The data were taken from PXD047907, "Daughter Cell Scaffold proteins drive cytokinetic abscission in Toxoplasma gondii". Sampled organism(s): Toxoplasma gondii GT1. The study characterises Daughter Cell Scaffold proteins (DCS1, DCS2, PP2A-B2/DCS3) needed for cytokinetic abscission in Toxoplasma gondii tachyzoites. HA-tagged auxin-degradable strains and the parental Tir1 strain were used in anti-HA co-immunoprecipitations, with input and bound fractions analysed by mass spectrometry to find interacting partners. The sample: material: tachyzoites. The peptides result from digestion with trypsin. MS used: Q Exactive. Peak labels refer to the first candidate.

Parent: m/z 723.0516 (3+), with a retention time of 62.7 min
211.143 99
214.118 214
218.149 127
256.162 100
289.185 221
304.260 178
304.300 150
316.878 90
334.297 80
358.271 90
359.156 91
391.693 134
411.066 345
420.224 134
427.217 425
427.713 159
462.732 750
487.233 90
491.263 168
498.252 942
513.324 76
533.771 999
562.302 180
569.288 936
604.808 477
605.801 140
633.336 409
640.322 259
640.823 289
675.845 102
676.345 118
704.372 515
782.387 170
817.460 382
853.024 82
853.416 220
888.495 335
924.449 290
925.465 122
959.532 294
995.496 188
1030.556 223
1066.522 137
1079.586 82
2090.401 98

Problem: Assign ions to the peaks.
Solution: 218.149 y2 +AK, 289.185 y3 +A, 420.224 y4 +M, 491.263 y5 +A, 562.302 y6 +A, 633.336 y7 +A, 704.372 y8 +A, 817.460 y9 +L, 888.495 y10 +A, 959.532 y11 +A, 1030.556 y12 +A, 640.322 b7, 782.387 b9 +AA, 853.416 b10 +A, 924.449 b11 +A, 995.496 b12 +A, 1066.522 b13 +A, 214.118 int AAA

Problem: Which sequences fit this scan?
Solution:
1. VPGMSPAAAAAAAAAAALAAAAMAAK (confident, 98%)

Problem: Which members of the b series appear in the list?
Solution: b7, b9, b10, b11, b12 and b13.

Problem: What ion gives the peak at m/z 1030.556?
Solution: m/z 1030.556: y12, the last 12 residues (AAALAAAAMAAK), charge 1+.